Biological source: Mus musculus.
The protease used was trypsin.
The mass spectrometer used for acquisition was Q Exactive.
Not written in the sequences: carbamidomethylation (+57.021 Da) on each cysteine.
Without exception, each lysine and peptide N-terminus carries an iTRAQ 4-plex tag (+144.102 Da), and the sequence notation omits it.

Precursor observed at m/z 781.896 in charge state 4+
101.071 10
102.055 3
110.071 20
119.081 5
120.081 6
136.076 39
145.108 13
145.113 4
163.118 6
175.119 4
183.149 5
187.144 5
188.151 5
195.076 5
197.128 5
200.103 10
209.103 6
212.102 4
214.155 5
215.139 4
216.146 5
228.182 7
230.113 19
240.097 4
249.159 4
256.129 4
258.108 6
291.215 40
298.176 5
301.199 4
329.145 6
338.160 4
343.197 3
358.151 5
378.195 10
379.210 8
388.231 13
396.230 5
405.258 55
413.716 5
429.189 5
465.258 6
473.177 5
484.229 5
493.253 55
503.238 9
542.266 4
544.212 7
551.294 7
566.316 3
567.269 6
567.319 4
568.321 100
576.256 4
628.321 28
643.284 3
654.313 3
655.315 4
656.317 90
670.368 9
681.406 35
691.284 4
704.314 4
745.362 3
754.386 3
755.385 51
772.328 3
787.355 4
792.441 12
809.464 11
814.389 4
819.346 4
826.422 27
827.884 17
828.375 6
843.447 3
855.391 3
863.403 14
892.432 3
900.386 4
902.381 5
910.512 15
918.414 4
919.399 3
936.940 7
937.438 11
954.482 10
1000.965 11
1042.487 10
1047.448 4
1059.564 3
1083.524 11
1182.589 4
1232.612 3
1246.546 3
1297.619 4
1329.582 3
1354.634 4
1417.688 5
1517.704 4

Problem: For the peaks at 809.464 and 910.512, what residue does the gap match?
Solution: Gap 101.048: threonine (T), residue mass 101.048.

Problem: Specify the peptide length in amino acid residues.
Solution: Residue count: 24.

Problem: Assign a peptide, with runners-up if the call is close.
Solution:
#1 AYNYVAQEVDGYHAFQTLTQIYNK 99%

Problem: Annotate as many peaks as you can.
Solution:
mz,ion
101.071,imm. Q
102.055,imm. E
110.071,imm. H
120.081,imm. F
136.076,imm. Y
145.108,whole tag
187.144,internal-TL-CO
188.151,a1
197.128,internal-TL-H2O
200.103,internal-AQ
209.103,internal-HA
212.102,internal-QT-H2O
215.139,internal-TL
216.146,b1
230.113,internal-QT
240.097,internal-QE-H2O
258.108,internal-QE
291.215,y1
329.145,internal-AQE
343.197,internal-QTL
358.151,internal-GYH
379.210,b2
388.231,y2-NH3
405.258,y2
429.189,internal-GYHA
465.258,a3
473.177,internal-DGYH
484.229,internal-HAFQ
493.253,b3
551.294,y3-NH3
568.321,y3
628.321,a4
656.317,b4
681.406,y4
755.385,b5
792.441,y5-NH3
809.464,y5
826.422,b6
827.884,b13^2+
863.403,b14^2+
910.512,y6
936.940,b15^2+
937.438,b15^2+ iso1
954.482,b7
1000.965,b16^2+
1042.487,b17-H2O^2+
1083.524,b8
1182.589,b9
1297.619,b10
1354.634,b11
1417.688,b23^2+
1517.704,b12

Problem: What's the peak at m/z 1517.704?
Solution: Ion: b12. m/z: 1517.704. Corresponds to the first 12 residues (AYNYVAQEVDGY), charge 1+.